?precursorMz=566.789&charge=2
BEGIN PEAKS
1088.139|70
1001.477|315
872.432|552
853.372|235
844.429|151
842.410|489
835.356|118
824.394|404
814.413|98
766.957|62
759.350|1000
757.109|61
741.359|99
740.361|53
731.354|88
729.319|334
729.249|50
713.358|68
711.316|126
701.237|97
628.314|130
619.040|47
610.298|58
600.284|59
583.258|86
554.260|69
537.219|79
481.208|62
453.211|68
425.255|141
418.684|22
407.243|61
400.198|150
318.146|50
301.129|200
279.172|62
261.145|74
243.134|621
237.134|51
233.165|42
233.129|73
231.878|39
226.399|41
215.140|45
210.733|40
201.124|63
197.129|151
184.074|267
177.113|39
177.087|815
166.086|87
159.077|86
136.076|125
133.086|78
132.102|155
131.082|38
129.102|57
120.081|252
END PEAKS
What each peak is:
132.102: y1 +L
261.145: y2 +E
301.129: b2 +YH
400.198: b3 +V
628.314: b5 +LD
759.350: b6 +M
872.432: b7 +I
1001.477: b8 +E
243.134: y2-H2O
610.298: b5-H2O
731.354: a6
136.076: immonium Y
Best candidate: YHVLDMIEL (99%)
Mods: none | Formula: C52H81N11O15S | Matched intensity: 38% | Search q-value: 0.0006 | Source protein: Ribosome production factor 2 homolog (RPF2, Q9H7B2) | Location: 111-119 | Protein's organism: Homo sapiens | Neutral mass: 1131.563 Da

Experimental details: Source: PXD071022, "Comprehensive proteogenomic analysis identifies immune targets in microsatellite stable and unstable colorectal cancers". Sample organism: Homo sapiens. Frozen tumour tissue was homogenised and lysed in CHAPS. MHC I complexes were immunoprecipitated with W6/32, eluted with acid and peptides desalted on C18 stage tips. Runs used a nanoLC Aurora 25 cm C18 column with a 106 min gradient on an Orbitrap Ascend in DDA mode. Recorded for this sample: material: primary tumor tissue (colon); clinical group: colorectal adenocarcinoma; extract: HLA class I peptides (W6/32 immunoprecipitation). Take into account that no protease digestion was applied to these peptides. Source instrument: Orbitrap Ascend.